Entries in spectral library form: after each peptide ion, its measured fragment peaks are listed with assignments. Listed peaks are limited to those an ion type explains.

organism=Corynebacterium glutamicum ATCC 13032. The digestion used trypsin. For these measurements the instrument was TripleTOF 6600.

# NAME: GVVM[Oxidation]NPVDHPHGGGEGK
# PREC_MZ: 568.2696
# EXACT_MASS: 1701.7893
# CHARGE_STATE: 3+
|Mass|Abundance [%]|ion|
|---:|---:|---:|
|110.073|29.10|imm H|
|129.102|89.36|a2+|
|147.115|11.85|y1+|
|157.100|22.69|b2+|
|204.135|40.94|y2+|
|235.120|39.55|int. HP|
|247.113|16.27|int. VM[Oxidation]|
|253.094|17.27|int. DH|
|256.167|32.89|b3+|
|262.084|12.05|int. M[Oxidation]N|
|312.155|24.30|int. PVD|
|361.157|7.03|int. VM[Oxidation]N|
|390.201|10.80|y4+|
|406.184|6.25|int. PHGGG|
|447.217|9.03|y5+|
|486.239|6.44|y6-H2O+|
|487.218|9.64|y6-NH3+|
|504.241|65.04|y6+|
|535.227|16.66|int. PHGGGE|
|623.285|10.44|y7-H2O+|
|641.303|49.58|y7+|
|720.350|27.10|y8-H2O+|
|738.353|100.00|y8+|
|857.397|12.05|y9-H2O+|
|875.414|16.06|y9+|
|990.447|22.91|y10+|
|1168.554|6.26|y12-H2O+|
|1186.553|19.87|y12+|
Match confidence: 0.99